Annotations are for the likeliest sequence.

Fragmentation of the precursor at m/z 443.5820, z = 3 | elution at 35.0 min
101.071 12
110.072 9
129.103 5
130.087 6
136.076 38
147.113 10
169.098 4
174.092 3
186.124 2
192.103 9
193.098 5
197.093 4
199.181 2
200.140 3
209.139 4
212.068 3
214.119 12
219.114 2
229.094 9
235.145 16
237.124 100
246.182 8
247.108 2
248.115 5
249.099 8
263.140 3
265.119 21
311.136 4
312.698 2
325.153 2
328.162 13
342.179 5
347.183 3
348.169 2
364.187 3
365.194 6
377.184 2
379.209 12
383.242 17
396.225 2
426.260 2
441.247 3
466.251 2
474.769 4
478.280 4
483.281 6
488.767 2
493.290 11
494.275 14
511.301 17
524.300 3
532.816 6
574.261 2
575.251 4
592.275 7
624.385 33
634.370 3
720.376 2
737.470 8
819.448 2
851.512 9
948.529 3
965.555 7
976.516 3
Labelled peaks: 147.113: y1, 246.182: y2, 383.242: y3, 511.301: y4, 624.385: y5, 312.698: y5++, 737.470: y6, 851.512: y7, 426.260: y7++, 965.555: y8, 483.281: y8++, 532.816: y9++, 265.119: b2, 364.187: b3, 592.275: b5, 129.103: y1-H2O, 130.087: y1-NH3, 493.290: y4-H2O, 494.275: y4-NH3, 948.529: y8-NH3, 474.769: y8-NH3++, 524.300: y9-NH3++, 247.108: b2-H2O, 574.261: b5-H2O, 575.251: b5-NH3, 237.124: a2, 186.124: internal VN-CO, 214.119: internal VN, 229.094: internal NN, 235.145: internal YV-CO, 263.140: internal YV, 328.162: internal VNN, 342.179: internal NNL, 365.194: internal QHV, 377.184: internal YVN, 379.209: internal IQH, 441.247: internal VNNL, 478.280: internal IQHV, 101.071: imm Q, 110.072: imm H, 136.076: imm Y
Assignment: TYVNNLIQHVK
ID confidence: confident
Mods: none; Formula: C60H97N17O17; Calculated mass: 1327.7248 Da; Mass error: -0.5 ppm; Share of listed intensity explained: 85%; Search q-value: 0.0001; Measured neutral mass: 1327.724 Da; Order not fixed by the main ion series: T1-Y2

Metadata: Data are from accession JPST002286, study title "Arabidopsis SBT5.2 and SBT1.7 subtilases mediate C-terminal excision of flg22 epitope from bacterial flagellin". Apoplastic fluid or o-chlorophenol-extracted culture medium proteins (or gel pieces) reduced with TCEP, alkylated, Lys-C/trypsin digested, C18 desalted; flagellin digests extracted without trypsin. Nano-LC C18, Q Exactive DDA, HCD top10. Sample conditions: organism: Arabidopsis thaliana; strain: Columbia; material: submerged culture medium; genotype: wild type; medium: B5 liquid medium with 1% sucrose; extract: Lys-C/trypsin digest. enzyme=trypsin. The mass spectrometer used was Q Exactive, with HCD as the fragmentation method.